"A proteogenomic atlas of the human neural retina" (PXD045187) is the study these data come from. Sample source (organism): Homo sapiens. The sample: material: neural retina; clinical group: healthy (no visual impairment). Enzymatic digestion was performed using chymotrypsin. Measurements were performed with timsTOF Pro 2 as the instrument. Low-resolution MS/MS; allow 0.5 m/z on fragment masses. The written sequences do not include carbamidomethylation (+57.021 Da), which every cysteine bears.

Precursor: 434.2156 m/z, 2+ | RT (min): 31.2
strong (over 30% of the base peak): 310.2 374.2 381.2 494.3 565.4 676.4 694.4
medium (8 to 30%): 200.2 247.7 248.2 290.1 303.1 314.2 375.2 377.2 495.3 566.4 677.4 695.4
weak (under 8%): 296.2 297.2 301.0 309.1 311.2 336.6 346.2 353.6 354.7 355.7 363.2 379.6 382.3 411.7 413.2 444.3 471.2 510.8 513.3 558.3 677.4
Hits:
- [Acetyl]-MEAIAKY: high, 99%
Modifications: acetylation on the N-terminus; Elemental formula: C39H62N8O12S; Monoisotopic mass: 866.4208 Da; Precursor mass error: -4.8 ppm; Bonds covered: 5 of 6; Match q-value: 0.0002; Protein match: Growth factor receptor-bound protein 2 (GRB2, P62993); Species: Homo sapiens; Precursor neutral mass: 866.417 Da; Stretches of unproven order: K6-Y7
Interpreted peaks:
694.4	y6
565.4	y5
381.2	y3
494.3	y4
310.2	y2
374.2	b3
303.1	b2
695.4	y6 isotope
566.4	y5 isotope
247.7	y4++
382.3	y3 isotope
558.3	b5
346.2	a3
363.2	y3-H2O